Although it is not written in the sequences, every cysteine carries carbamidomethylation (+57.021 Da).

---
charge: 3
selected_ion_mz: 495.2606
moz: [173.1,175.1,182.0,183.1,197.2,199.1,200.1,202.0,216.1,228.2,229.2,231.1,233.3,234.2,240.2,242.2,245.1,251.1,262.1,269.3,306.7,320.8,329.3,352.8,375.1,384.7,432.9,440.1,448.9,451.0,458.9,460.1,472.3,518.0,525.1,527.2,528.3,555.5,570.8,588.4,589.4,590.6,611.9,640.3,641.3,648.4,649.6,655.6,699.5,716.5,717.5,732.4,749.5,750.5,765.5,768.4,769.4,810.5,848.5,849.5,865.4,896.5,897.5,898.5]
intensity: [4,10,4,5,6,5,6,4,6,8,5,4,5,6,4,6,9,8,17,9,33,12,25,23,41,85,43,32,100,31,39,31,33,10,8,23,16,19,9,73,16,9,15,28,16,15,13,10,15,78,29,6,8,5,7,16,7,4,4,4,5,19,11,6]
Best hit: LHEM[Oxidation]IQQVNLSR, high, 99%
Modifications: oxidation on M4
Monoisotopic mass: 1482.7613 Da
Mass error: -0.9 ppm
Explained intensity: 56%
Backbone bonds with an ion: 8 of 11
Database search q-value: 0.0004
Precursor neutral mass: 1482.760 Da
Residues whose order the peaks leave open: L1-H2, E3-M4, V8-N9
Peak labels: 175.1 = y1; 245.1 = y2-NH3 or y4++; 251.1 = b2; 262.1 = y2; 320.8 = b5++; 375.1 = y3; 384.7 = b6++; 448.9 = b7++; 472.3 = y4-NH3; 527.2 = b4; 555.5 = b9++; 588.4 = y5; 589.4 = y5 isotope; 611.9 = b10++; 640.3 = b5; 655.6 = b11++; 716.5 = y6; 717.5 = y6 isotope; 768.4 = b6; 769.4 = b6 isotope; 896.5 = b7; 897.5 = b7 isotope

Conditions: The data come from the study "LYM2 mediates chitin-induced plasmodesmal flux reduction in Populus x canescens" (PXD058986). Species sampled: Populus tremula x Populus alba. Sample details: strain: INRA 717-1B4; material: leaf; extract: chitin bead affinity pull-down, SDS-PAGE gel slice in-gel tryptic digest. Digestion was done with trypsin. For these measurements the instrument was LTQ Orbitrap Velos. Low-resolution MS/MS; allow 0.5 m/z on fragment masses.